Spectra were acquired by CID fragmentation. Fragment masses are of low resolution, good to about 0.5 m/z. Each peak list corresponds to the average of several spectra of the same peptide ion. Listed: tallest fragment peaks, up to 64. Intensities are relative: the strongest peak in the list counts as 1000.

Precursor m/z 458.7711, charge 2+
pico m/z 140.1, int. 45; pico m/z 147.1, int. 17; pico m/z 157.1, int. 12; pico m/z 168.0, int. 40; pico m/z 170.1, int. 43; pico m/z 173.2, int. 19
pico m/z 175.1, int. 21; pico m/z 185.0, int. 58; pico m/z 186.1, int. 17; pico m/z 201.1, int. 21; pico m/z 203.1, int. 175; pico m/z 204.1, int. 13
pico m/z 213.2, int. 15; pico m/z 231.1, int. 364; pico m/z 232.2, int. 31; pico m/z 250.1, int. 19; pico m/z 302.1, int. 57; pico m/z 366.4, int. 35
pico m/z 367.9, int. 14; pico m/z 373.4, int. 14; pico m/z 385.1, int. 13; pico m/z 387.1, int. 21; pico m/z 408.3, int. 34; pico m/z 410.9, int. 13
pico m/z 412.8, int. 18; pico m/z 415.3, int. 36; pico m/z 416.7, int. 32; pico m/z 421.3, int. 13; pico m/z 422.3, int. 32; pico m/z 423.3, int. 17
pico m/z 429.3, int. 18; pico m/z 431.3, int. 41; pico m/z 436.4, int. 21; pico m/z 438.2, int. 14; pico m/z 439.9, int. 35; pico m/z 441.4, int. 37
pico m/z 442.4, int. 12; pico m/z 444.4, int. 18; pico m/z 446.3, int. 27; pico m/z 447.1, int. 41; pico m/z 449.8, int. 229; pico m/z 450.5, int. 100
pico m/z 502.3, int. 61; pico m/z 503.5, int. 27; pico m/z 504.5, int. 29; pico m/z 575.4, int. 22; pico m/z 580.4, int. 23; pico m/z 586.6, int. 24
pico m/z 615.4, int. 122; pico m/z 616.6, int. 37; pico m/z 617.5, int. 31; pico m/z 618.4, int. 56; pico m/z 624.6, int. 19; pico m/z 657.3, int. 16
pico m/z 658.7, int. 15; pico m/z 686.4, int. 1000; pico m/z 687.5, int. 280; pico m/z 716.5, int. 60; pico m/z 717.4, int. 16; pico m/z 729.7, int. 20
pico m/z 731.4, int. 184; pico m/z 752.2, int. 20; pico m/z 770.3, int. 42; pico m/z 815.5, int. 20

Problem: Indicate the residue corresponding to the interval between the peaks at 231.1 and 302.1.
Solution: A gap of 71.0 fits alanine (A), residue mass 71.0.

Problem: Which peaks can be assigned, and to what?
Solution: [(147.1, "y1 +K"), (502.3, "y4 +ELI"), (615.4, "y5 +I"), (686.4, "y6 +A"), (815.5, "y7 +E"), (408.3, "y7^2+"), (231.1, "b2 +TE"), (302.1, "b3 +A"), (415.3, "b4 +I"), (203.1, "a2"), (449.8, "p-H2O^2+"), (450.5, "p-NH3^2+"), (616.6, "y5 isotope"), (687.5, "y6 isotope")]

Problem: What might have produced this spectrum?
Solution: TEAIELIK - very strong

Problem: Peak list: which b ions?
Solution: b2, b3 and b4.